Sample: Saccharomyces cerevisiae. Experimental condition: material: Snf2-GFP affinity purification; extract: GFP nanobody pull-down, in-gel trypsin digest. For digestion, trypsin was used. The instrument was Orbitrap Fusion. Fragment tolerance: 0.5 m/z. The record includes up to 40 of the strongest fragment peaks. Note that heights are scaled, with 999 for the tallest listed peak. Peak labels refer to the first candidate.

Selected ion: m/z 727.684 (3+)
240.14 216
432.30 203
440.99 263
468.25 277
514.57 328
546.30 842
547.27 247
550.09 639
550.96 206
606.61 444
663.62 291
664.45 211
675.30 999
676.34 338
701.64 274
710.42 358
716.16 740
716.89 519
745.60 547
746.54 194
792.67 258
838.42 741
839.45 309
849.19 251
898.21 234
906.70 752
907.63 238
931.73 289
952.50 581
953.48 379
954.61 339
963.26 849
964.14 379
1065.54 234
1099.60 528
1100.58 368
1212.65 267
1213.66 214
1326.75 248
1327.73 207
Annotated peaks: 432.30 = y4, 546.30 = y5 +N, 675.30 = y6 +E, 838.42 = y7 +Y, 952.50 = y8 +N, 1065.54 = y9 +L, 792.67 = y13 2+, 849.19 = y14 2+ +L, 906.70 = y15 2+ +D, 963.26 = y16 2+ +L, 240.14 = b2-NH3, 468.25 = b4-NH3, 440.99 = b7-H2O 2+, 1212.65 = b10-NH3, 1326.75 = b11-NH3, 663.62 = b11-H2O 2+, 547.27 = y5 isotope, 676.34 = y6 isotope, 839.45 = y7 isotope, 953.48 = y8 isotope, 1213.66 = b10-NH3 isotope, 1327.73 = b11-NH3 isotope
Peptide candidates:
1. [+57.0215]-QALDLYHFALNYENEAGR [45%]
2. QALD[+57.0215]LYHFALNYENEAGR [10%]
Same sequence; the site is what is uncertain.
Precursor neutral mass: 2180.030 Da